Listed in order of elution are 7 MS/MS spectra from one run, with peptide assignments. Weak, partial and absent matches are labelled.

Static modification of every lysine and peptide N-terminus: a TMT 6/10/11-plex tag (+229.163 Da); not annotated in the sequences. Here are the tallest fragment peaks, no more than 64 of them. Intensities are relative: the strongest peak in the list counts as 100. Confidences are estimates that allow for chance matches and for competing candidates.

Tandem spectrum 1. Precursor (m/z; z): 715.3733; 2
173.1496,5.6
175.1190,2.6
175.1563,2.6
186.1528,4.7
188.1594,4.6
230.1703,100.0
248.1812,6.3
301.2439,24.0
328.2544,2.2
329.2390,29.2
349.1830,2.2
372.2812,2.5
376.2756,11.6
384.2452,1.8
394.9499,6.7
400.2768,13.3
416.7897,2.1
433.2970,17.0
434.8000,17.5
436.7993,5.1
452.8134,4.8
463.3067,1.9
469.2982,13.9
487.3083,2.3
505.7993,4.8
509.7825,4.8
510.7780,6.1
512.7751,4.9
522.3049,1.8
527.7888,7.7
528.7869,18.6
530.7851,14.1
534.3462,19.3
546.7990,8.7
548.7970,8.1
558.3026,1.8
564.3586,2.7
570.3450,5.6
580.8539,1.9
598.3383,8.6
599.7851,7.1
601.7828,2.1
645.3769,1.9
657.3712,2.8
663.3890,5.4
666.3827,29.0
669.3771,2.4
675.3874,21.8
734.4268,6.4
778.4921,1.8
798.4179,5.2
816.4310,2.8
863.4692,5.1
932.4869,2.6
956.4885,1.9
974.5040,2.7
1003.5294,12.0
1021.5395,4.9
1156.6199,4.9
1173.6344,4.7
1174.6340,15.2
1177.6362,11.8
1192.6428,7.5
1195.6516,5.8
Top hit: VAS(+79.97)EAETGK - confident, 99%
Precursor neutral mass: 1428.732 Da
Order not shown by the fragments: none
Peak annotations: 230.1703 cleaved tag, 301.2439 a(1), 329.2390 b(1), 372.2812 a(2), 376.2756 y(1), 400.2768 b(2), 433.2970 y(2), 469.2982 b(3)-H3PO4, 534.3462 y(3), 598.3383 b(4)-H3PO4, 645.3769 y(4)-H2O, 663.3890 y(4), 666.3827 precursor-H3PO4++, 669.3771 b(5)-H3PO4, 734.4268 y(5), 798.4179 b(6)-H3PO4, 863.4692 y(6), 932.4869 y(7)-H3PO4, 956.4885 b(8)-H3PO4, 1003.5294 y(8)-H3PO4

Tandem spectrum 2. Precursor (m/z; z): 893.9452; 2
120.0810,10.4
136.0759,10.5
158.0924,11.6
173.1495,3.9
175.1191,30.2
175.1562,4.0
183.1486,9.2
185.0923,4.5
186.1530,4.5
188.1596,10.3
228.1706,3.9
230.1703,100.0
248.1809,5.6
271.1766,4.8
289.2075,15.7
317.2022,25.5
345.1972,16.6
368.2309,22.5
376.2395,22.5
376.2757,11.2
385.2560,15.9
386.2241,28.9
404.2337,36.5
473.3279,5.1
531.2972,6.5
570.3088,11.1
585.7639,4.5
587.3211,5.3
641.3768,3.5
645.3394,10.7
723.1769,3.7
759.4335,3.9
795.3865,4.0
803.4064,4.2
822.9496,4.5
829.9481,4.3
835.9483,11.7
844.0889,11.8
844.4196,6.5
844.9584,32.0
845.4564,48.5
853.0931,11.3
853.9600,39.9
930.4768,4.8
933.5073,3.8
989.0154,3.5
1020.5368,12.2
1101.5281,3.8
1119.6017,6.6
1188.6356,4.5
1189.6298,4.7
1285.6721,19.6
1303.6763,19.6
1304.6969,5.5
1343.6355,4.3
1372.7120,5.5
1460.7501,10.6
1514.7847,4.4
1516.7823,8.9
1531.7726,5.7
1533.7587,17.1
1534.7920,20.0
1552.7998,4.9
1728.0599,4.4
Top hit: SSPS(+79.97)VSSSVSSTPLR - fairly confident, 90%; SS(+79.97)PSVSSSVSSTPLR - doubtful, 10%
Too few site-determining ions to place the modification firmly.
Precursor neutral mass: 1785.876 Da
Order not shown by the fragments: P3-S4, V9-T12, P13-L14
Peak annotations, assuming the first: 158.0924 y(1)-NH3, 175.1191 y(1), 230.1703 cleaved tag, 271.1766 y(2)-NH3, 289.2075 a(1), 317.2022 b(1), 368.2309 y(3)-NH3, 376.2395 a(2), 385.2560 y(3), 386.2241 b(2)-H2O, 404.2337 b(2), 570.3088 b(4)-H3PO4, 759.4335 y(7), 844.9584 precursor-H3PO4++, 845.4564 precursor-H3PO4++ isotope, 930.4768 b(8)-H3PO4, 933.5073 y(9), 1020.5368 y(10), 1119.6017 y(11), 1285.6721 y(13)-H3PO4, 1372.7120 y(14)-H3PO4, 1514.7847 b(14)-H3PO4

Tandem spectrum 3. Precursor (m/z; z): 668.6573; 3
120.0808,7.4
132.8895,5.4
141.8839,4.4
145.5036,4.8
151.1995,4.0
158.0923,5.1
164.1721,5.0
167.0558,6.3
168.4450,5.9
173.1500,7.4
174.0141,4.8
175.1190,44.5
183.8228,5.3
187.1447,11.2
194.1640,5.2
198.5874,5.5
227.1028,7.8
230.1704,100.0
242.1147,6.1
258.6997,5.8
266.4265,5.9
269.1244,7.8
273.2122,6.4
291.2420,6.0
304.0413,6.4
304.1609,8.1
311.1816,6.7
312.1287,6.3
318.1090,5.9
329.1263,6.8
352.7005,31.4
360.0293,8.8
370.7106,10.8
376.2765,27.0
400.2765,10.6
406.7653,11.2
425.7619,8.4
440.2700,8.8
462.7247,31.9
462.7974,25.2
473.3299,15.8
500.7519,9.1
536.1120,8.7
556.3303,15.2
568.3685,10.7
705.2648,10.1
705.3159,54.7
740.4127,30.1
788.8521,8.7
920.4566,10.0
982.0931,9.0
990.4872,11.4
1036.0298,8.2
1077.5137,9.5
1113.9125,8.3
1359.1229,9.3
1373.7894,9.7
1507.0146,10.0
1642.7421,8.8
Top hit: IGSS(+79.97)TTASATLGNTEER - doubtful, 30%; IGS(+79.97)STTASATLGNTEER - doubtful, 20%; IGSSTT(+79.97)ASATLGNTEER - doubtful, 20%; IGSST(+79.97)TASATLGNTEER - doubtful, 20%
Too few site-determining ions to place the modification firmly.
Taxon: Arabidopsis thaliana
Precursor neutral mass: 2002.950 Da
Peak annotations, assuming the first: 158.0923 y(1)-NH3, 175.1190 y(1), 230.1704 cleaved tag, 304.1609 y(2), 400.2765 b(2), 556.3303 b(4)-H3PO4, 705.3159 y(6), 990.4872 y(9), 1077.5137 y(10)

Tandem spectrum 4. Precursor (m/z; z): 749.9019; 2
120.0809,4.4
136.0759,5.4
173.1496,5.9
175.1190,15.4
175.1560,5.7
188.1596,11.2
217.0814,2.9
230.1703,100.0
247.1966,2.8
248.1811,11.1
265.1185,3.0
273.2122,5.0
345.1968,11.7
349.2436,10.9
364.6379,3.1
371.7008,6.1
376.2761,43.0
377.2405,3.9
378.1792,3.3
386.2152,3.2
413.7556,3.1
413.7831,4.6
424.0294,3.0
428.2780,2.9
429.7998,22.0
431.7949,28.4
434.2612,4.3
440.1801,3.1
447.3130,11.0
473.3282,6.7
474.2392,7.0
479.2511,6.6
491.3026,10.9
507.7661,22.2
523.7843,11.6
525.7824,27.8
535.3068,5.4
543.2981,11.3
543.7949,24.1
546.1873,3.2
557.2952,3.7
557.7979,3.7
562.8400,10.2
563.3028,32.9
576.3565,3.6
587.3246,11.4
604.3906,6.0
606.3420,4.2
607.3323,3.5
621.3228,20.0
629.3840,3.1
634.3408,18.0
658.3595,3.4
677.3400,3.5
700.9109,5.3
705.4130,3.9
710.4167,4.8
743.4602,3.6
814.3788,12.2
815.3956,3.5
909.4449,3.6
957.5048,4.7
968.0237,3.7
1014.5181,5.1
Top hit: DELAGS(+79.97)IQK - fairly confident, 90%
Precursor neutral mass: 1497.789 Da
Order not shown by the fragments: G5-Q8
Peak annotations: 230.1703 cleaved tag, 345.1968 b(1), 376.2761 y(1), 474.2392 b(2), 587.3246 b(3), 658.3595 b(4), 700.9109 precursor-H3PO4++, 743.4602 y(5)-H3PO4

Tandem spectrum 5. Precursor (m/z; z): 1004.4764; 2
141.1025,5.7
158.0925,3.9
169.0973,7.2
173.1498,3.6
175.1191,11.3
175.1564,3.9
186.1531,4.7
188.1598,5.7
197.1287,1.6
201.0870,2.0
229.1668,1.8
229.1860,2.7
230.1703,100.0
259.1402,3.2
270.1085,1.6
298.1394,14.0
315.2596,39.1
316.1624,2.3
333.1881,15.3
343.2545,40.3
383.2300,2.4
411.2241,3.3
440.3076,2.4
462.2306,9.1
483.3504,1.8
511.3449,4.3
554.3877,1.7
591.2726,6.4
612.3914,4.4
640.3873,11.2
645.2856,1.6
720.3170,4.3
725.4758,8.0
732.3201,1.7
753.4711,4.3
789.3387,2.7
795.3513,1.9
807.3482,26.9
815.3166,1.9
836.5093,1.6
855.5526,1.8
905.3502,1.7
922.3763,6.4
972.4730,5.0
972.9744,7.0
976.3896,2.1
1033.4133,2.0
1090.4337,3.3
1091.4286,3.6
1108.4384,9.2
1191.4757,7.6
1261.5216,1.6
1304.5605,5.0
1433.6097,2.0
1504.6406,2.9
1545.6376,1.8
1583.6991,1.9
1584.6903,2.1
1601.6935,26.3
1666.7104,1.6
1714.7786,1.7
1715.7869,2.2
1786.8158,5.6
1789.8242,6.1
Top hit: LPAEIM(+15.99)GEDSEEEGTR - confident, 99%
Taxon: Arabidopsis thaliana
Precursor neutral mass: 2006.938 Da
Order not shown by the fragments: G7-E8, G14-T15
Peak annotations: 141.1025 int PA-CO, 158.0925 y(1)-NH3, 169.0973 int PA, 175.1191 y(1), 201.0870 int AE, 230.1703 cleaved tag, 259.1402 y(2)-NH3, 298.1394 int PAE, 315.2596 a(1), 316.1624 y(3)-NH3, 333.1881 y(3), 343.2545 b(1), 411.2241 int PAEI, 440.3076 b(2), 462.2306 y(4), 483.3504 a(3), 511.3449 b(3), 591.2726 y(5), 612.3914 a(4), 640.3873 b(4), 720.3170 y(6), 725.4758 a(5), 753.4711 b(5), 789.3387 y(7)-H2O, 807.3482 y(7), 836.5093 b(6)-CH4SO, 905.3502 y(8)-NH3, 922.3763 y(8), 972.4730 precursor-CH4SO++, 972.9744 precursor-CH4SO++ isotope, 1033.4133 y(9)-H2O, 1090.4337 y(10)-H2O, 1091.4286 y(10)-H2O isotope, 1108.4384 y(10), 1191.4757 y(11)-CH4SO, 1304.5605 y(12)-CH4SO, 1433.6097 y(13)-CH4SO, 1504.6406 y(14)-CH4SO, 1601.6935 y(15)-CH4SO, 1714.7786 b(14)-H2O, 1715.7869 b(14)-H2O isotope

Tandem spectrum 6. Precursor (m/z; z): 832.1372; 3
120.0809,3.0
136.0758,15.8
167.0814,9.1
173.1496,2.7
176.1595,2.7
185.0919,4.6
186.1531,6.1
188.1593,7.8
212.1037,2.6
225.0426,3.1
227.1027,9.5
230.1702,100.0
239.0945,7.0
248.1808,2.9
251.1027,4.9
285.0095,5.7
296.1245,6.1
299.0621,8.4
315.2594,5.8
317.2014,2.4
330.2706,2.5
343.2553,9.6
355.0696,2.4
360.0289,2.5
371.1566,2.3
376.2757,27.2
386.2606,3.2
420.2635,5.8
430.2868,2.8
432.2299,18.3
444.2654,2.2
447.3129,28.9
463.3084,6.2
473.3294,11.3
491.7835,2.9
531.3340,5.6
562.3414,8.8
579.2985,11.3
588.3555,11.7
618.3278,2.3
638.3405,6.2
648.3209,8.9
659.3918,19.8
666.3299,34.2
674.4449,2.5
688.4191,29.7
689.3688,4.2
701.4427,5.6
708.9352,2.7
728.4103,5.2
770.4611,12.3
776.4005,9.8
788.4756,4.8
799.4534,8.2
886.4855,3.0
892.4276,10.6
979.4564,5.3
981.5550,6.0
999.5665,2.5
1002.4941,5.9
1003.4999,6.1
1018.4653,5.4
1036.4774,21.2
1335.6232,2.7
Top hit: LSTGLSPNPAT(+79.97)TKPQSK - tentative, 50%; LSTGLSPNPATT(+79.97)KPQSK - doubtful, 35%; LSTGLS(+79.97)PNPATTKPQSK - doubtful, 10%
Too few site-determining ions to place the modification firmly.
Precursor neutral mass: 2493.390 Da
Peak annotations, assuming the first: 230.1702 cleaved tag, 315.2594 a(1), 343.2553 b(1), 376.2757 y(1), 430.2868 b(2), 463.3084 y(2), 531.3340 b(3), 588.3555 b(4), 688.4191 y(4), 701.4427 b(5), 770.4611 b(6)-H2O, 788.4756 b(6), 981.5550 b(8)-H2O, 999.5665 b(8)

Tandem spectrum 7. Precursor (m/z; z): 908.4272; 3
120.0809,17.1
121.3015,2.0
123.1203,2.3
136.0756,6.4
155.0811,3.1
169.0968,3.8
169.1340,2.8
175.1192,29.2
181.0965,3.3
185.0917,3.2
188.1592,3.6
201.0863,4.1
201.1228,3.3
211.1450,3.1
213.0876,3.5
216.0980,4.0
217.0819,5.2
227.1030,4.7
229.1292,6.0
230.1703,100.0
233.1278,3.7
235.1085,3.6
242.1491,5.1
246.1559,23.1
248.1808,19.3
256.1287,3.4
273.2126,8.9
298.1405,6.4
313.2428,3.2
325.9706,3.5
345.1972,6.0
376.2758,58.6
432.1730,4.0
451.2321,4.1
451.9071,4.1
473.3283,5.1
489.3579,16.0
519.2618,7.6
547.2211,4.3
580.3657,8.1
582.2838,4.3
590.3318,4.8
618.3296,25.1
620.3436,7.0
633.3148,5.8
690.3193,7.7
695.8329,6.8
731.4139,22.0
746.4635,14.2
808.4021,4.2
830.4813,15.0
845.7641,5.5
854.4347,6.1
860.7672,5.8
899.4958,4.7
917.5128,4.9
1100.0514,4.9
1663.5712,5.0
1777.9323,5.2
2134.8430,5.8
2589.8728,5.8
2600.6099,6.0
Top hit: DSSVLVSVSSPM(+15.99)REY(+79.97)EWAEAR - doubtful, 35%; DSSVLVSVSS(+79.97)PM(+15.99)REYEWAEAR - doubtful, 30%; DSSVLVSVS(+79.97)SPM(+15.99)REYEWAEAR - doubtful, 20%
Too few site-determining ions to place the modification firmly.
Precursor neutral mass: 2722.260 Da
Peak annotations, assuming the first: 136.0756 immonium Y, 175.1192 y(1), 229.1292 y(2)-NH3, 230.1703 cleaved tag, 246.1559 y(2), 345.1972 b(1), 519.2618 b(3), 590.3318 a(4), 618.3296 b(4), 731.4139 b(5), 830.4813 b(6), 899.4958 b(7)-H2O, 917.5128 b(7)

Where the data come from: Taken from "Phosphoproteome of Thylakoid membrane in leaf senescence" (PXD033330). Organism: Arabidopsis thaliana. Experimental condition: material: leaf thylakoid membrane; extract: phosphopeptides (Fe3+-NTA IMAC enrichment); fraction: 03. The proteins had been digested by trypsin. Mass spectrometer used: Q Exactive.